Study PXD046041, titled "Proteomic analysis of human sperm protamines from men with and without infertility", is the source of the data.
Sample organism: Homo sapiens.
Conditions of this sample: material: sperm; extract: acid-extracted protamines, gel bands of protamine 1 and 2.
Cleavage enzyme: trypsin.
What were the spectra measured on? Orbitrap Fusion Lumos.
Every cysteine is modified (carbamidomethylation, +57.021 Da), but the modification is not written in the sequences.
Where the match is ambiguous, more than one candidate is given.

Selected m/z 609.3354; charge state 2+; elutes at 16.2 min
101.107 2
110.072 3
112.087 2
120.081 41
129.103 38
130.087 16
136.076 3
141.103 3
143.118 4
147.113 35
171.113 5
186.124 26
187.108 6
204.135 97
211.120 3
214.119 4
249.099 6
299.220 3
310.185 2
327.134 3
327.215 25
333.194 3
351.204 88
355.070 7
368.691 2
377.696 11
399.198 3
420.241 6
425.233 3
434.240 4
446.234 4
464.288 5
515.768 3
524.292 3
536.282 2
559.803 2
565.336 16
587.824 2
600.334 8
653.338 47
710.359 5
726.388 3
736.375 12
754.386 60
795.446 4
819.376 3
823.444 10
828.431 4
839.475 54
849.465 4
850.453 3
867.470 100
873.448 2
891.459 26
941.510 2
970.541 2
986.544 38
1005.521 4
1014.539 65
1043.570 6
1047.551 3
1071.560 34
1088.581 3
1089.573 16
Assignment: VARPGGDTIFGK
Chance of being right: 99%
Close rivals: none
Mods: none | Molecular formula: C54H88N16O16 | Theoretical neutral mass: 1216.6564 Da | Mass error: -0.1 ppm | Matched intensity: 90% | Protein match: Adenosine 5'-monophosphoramidase HINT1 (HINT1, P49773) | Taxon: Homo sapiens | Cleavage: one end was not made by the enzyme
Assigned peaks: 867.470 b9; 204.135 y2; 351.204 y3; 1014.539 b10; 754.386 b8; 839.475 a9; 653.338 b7; 120.081 Imm-F; 986.544 a10; 129.103 y1-18; 147.113 y1; 1071.560 b11; 186.124 y2-18; 891.459 y9; 327.215 b3; 565.336 y5; 130.087 y1-17; 736.375 b8-18; 377.696 b8^2; 600.334 precursor-18^2; 187.108 y2-17; 1043.570 a11; 171.113 b2; 464.288 y4; 434.240 b9^2; 446.234 y9^2; 849.465 b9-18; 143.118 a2; 726.388 a8; 425.233 b9-18^2; 299.220 a3; 333.194 y3-18; 515.768 y10-17^2; 1047.551 y10; 310.185 b3-17; 368.691 b8-18^2; 559.803 y11^2; 101.107 Imm-K; 873.448 y9-18; 536.282 b11^2; 112.087 Imm-R-17